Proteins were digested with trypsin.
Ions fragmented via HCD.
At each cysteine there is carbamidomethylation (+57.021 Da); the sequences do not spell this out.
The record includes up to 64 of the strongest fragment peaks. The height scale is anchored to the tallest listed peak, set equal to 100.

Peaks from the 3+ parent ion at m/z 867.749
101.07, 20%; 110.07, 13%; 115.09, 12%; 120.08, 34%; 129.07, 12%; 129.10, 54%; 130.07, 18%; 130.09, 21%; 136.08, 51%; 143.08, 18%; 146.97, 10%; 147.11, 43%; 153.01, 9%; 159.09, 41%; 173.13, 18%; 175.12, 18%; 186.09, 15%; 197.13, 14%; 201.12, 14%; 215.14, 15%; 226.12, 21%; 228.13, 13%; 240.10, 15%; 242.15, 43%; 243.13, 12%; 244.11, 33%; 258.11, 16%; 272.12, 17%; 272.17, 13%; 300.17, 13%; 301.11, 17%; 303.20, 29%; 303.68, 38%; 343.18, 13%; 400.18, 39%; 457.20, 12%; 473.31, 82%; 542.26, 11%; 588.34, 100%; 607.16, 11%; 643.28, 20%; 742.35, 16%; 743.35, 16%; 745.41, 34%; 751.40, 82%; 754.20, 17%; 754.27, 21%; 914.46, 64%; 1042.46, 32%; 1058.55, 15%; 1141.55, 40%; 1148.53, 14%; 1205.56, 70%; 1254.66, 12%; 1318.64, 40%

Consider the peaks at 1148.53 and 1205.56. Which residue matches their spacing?
The difference is 57.03, which corresponds to glycine (G), residue mass 57.02.

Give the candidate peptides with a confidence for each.
AAEQGWVDGQLQLGSM(ox)YYN(deam)GIGVK
Est. probability: 99%

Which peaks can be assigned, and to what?
588.34 = y6, 751.40 = y7, 473.31 = y5, 1205.56 = y11, 914.46 = y8, 129.10 = y1-H2O, 136.08 = imm Y, 242.15 = internal-QL, 147.11 = y1, 159.09 = imm W, 1141.55 = y11-CH4SO, 1318.64 = y12, 400.18 = b4, 244.11 = internal-GW, 1042.46 = b10, 303.20 = y3, 130.09 = y1-NH3, 101.07 = imm Q, 643.28 = b6, 143.08 = b2, 301.11 = internal-DGQ, 272.12 = b3, 258.11 = internal-EQ, 742.35 = b7, 186.09 = internal-QG, 240.10 = internal-EQ-H2O, 1148.53 = y10, 228.13 = internal-GIG, 343.18 = internal-GWV, 115.09 = a2, 457.20 = b5

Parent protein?
Protein sel-1 homolog 1 (SEL1L, Q9UBV2, Homo sapiens), residues 477 to 500.